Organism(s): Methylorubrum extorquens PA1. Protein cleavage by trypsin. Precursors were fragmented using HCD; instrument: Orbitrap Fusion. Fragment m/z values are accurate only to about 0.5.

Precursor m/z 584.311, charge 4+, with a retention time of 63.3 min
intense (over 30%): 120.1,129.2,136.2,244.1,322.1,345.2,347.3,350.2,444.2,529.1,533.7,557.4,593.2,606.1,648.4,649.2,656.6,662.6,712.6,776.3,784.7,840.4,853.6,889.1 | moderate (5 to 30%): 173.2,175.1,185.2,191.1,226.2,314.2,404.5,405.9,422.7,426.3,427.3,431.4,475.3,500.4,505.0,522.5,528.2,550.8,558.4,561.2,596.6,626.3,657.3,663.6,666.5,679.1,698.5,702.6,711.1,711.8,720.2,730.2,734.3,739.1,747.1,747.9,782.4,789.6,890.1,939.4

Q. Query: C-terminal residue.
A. K (lysine).

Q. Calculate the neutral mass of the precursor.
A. It comes to 2333.215 Da, via (m/z − 1.00728) × 4.

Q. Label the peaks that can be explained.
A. y2 +PK 244.1; y3 +T 345.2; y3(2+) 173.2; y4 +V 444.2; y5 +L 557.4; y6 +V 656.6; y7 +Q 784.7; b2 +YW 350.2; b10(2+) 606.1; b10(3+) 404.5; b12(2+) +IV 711.8; b14(2+) +AG 776.3; y1-H2O 129.2; y4-H2O 426.3; a2 322.1; y2-H2O or b3(2+) 226.2; b11(2+) or y19(3+) 662.6; imm(Y) 136.2; y5 iso1 558.4

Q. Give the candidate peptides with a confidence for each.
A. YWTEALGHHDIVAGQVLVTPK
Chance of being right: 99%

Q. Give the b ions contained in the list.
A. b2, b10, b12 and b14.

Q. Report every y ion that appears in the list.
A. y2, y3, y4, y5, y6 and y7.